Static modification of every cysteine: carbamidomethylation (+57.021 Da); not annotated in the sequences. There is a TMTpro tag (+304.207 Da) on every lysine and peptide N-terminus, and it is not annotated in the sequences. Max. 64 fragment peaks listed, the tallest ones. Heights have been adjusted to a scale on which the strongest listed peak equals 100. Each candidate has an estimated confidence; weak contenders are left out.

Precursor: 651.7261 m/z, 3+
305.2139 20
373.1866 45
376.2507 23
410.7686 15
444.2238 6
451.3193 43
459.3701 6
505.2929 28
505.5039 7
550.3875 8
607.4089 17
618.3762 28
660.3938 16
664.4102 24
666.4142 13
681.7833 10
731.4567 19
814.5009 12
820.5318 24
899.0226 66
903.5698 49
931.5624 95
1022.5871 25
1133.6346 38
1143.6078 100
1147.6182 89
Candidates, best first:
1) AEIITVSDGRGVK, probability 0.99
Modified residues: only the fixed ones
Bond coverage: 9 of 12
Protein match: Vacuolar protein-sorting-associated protein 25 (VPS25, Q9BRG1)
Protein's organism: Homo sapiens
Measured neutral mass: 1952.156 Da
Peak assignments: 451.3193 is y1; 550.3875 is y2; 607.4089 is y3; 820.5318 is y5; 410.7686 is y5^2; 1022.5871 is y7; 376.2507 is b1; 505.2929 is b2; 618.3762 is b3; 731.4567 is b4; 1133.6346 is b8; 814.5009 is b5-H2O; 305.2139 is cleaved tag

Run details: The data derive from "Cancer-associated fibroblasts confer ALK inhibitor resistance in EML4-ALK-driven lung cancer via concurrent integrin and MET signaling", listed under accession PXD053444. The sample was obtained from Homo sapiens. The sample: run type: fraction series; extract: whole proteome (no phospho-enrichment); tmt channels: vehicle (DMSO) or ALK inhibitor (AL1), monoculture or coculture with fibroblasts, 4 replicates each; fraction: 16. Digestion enzyme: trypsin. Spectrometer: Q Exactive.